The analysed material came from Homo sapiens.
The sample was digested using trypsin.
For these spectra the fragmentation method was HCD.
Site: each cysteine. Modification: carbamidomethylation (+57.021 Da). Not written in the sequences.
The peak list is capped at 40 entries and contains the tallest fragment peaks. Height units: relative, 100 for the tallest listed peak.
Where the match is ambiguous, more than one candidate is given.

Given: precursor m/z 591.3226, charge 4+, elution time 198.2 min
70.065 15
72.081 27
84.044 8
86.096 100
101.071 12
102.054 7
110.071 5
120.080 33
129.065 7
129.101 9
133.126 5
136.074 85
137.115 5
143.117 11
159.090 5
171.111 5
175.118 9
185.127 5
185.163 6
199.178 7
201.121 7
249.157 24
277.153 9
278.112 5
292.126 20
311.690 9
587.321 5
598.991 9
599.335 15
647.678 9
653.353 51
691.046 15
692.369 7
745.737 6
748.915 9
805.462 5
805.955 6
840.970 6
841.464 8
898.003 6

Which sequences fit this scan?
GAYIYNALIEFIRSEYRKR [0.99]

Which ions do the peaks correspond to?
Imm-E-H2O = 84.04 | Imm-L/I = 86.10 | a2 = 101.07 | Imm-E = 102.05 | Imm-F = 120.08 | b2 = 129.07 | Imm-Y = 136.07 | y1 = 175.12 | int(AL) = 185.13 | int(YI-CO) = 249.16 | int(YI) = 277.15 | int(YN) = 278.11 | b3 = 292.13 | y4 2+ = 311.69 | y14 3+ = 598.99 | y15 3+ = 653.35 | y16 3+ = 691.05 | y10 2+ = 692.37 | y11 2+ = 748.92 | y12 2+ = 805.46 | y13 2+ = 840.97 | y13 2+ isotope = 841.46 | y14 2+ = 898.00

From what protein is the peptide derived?
Threonine--tRNA ligase 1, cytoplasmic (TARS1, P26639), residues 349 to 367.